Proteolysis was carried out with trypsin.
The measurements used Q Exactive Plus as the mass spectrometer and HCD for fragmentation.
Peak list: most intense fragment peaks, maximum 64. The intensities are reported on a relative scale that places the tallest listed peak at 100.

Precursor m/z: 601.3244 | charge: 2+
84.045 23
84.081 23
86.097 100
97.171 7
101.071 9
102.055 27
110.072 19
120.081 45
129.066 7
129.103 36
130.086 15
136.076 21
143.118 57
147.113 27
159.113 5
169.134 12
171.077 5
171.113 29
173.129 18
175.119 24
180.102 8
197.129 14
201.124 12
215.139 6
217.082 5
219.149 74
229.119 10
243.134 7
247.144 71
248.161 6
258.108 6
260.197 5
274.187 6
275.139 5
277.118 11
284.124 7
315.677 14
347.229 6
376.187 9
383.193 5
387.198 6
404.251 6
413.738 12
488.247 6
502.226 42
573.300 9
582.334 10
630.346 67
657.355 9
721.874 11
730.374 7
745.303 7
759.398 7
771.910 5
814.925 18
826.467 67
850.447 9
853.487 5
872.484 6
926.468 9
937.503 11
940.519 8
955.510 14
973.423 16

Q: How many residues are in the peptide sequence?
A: Length: 11 residues.

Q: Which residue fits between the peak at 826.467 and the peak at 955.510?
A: The residue matching the gap of 129.043 is glutamate (E), residue mass 129.043.

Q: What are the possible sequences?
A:
1. VFEPVPEGVTK (very high, 99%)

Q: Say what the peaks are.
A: 84.045 = imm. E-H2O, 84.081 = imm. K-NH3, 102.055 = imm. E, 120.081 = imm. F, 129.103 = y(1)-H2O, 130.086 = y(1)-NH3, 147.113 = y(1), 219.149 = a(2), 247.144 = b(2), 248.161 = y(2), 284.124 = int. PEG, 315.677 = y(6)^2+, 347.229 = y(3), 376.187 = b(3), 383.193 = int. VPEG, 404.251 = y(4), 413.738 = y(8)^2+, 630.346 = y(6), 826.467 = y(8), 937.503 = y(9)-H2O, 955.510 = y(9)